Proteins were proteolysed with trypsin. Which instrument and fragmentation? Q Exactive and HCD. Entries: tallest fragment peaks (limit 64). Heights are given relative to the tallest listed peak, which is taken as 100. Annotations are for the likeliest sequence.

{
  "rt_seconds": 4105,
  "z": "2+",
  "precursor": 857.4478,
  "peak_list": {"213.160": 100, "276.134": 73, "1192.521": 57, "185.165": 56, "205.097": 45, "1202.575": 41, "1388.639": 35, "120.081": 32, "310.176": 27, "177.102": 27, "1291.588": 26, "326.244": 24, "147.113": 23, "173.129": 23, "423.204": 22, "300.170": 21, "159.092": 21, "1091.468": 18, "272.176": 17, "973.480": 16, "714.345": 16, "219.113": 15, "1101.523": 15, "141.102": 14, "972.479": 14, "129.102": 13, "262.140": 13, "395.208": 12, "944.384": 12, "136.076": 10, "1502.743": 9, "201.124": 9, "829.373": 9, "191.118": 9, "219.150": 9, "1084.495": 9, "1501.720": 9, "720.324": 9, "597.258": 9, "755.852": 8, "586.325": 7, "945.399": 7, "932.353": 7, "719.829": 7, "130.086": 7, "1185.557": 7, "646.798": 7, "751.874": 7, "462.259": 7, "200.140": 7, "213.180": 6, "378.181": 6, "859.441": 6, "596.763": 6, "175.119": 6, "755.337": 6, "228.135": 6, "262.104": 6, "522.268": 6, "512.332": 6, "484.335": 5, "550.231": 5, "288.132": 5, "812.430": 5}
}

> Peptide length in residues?
14 residues long.

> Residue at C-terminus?
The residue is lysine (K).

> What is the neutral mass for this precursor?
It is 1712.881 Da, since (m/z − 1.00728) × 2 gives that value.

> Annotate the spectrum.
129.102 [y1-H2O], 130.086 [y1-NH3], 136.076 [imm Y], 147.113 [y1], 159.092 [imm W], 185.165 [a2], 213.160 [b2], 310.176 [y2], 326.244 [b3], 586.325 [y4], 972.479 [y8], 973.480 [y8 isotope], 1084.495 [y9-NH3], 1101.523 [y9], 1202.575 [y10], 1388.639 [y11], 1501.720 [y12]

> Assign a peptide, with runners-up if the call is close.
VIIWTENGQSYIYK
Est. probability: 99%
Probable second peptide in the scan: GFAFVTFDDHDTVDK/2 at m/z 857.39, with 205.097 [b2], 262.140 [y2], 276.134 [b3], 423.204 [b4], 462.259 [y4], 522.268 [b5], 714.345 [y6], 829.373 [y7], 1091.468 [y9], 1192.521 [y10], 1291.588 [y11]